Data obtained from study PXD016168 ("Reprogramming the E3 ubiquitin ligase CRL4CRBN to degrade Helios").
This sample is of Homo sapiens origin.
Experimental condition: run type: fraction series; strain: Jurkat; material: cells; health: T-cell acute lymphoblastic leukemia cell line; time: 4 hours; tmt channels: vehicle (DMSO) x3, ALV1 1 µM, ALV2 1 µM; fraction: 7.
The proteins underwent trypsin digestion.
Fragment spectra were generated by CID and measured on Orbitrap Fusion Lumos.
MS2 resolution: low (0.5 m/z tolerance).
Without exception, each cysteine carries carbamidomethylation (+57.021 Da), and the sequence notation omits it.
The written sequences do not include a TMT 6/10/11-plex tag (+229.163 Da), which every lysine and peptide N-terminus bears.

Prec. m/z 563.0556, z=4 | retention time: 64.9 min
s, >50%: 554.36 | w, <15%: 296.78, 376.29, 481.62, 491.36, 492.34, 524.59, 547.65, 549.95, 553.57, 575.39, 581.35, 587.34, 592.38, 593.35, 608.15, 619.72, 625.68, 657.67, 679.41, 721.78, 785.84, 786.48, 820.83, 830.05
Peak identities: [(376.29, "y1"), (491.36, "y2"), (592.38, "y3"), (679.41, "y4"), (657.67, "b9^2"), (524.59, "b11^3"), (581.35, "b13-H2O^3 or b13-NH3^3"), (492.34, "y2 isotope"), (593.35, "y3 isotope")]
Putative IDs:
1) FSVTHHYLVQESTDK | near certain
Mods: only the fixed ones; Share of listed intensity explained: 21%; Cleavages seen: 5 of 14; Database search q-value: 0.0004; Organism: Homo sapiens; Observed mass: 2248.193 Da